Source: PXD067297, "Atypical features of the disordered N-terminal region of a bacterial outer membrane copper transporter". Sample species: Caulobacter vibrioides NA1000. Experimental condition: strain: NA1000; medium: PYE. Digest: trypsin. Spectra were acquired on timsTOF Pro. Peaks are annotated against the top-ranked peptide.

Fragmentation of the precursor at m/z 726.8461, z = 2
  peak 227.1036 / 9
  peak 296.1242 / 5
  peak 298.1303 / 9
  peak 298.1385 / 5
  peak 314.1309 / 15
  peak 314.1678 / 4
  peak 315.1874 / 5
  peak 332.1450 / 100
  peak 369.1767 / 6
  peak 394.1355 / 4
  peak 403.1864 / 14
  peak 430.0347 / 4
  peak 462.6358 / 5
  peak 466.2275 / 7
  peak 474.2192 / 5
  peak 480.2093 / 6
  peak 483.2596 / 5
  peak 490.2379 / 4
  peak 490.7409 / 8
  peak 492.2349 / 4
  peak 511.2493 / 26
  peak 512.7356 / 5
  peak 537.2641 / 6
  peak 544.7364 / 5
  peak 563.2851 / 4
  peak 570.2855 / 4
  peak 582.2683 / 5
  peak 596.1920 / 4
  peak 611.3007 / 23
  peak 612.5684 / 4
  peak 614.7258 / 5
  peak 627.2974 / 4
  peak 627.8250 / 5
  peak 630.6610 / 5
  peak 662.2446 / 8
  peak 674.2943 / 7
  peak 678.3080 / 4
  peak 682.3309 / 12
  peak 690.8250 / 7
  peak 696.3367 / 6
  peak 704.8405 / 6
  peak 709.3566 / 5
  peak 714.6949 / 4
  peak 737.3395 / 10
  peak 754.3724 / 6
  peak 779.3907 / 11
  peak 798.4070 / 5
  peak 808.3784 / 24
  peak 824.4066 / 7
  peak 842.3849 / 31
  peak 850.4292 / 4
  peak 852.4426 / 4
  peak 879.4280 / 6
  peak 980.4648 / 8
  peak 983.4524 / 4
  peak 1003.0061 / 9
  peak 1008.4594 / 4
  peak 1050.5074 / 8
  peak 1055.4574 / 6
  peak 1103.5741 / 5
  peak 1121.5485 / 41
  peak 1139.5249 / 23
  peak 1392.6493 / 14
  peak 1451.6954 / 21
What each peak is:
- 227.1036: internal-PE
- 298.1385: internal-APE
- 314.1309: y(3)-H2O
- 314.1678: b(3)
- 332.1450: y(3)
- 369.1767: internal-APEA
- 403.1864: y(4)
- 466.2275: internal-PEAPA
- 474.2192: y(5)
- 511.2493: internal-PAAEAA
- 537.2641: internal-PEAPAA
- 611.3007: b(6)
- 674.2943: y(7)
- 779.3907: b(8)
- 842.3849: y(9)
- 850.4292: b(9)
- 1050.5074: b(11)
- 1121.5485: b(12)
- 1139.5249: y(12)
Call: ELAPEAPAAEAAPES [confident, 99%]
Modifications: none; Molecular formula: C62H97N15O25; Matched intensity: 54%; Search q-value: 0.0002; From protein: Small ribosomal subunit protein uS2 (rpsB, B8GWS3); Residues: 251-265; Neutral mass: 1451.678 Da; Cleavage: one end was not made by the enzyme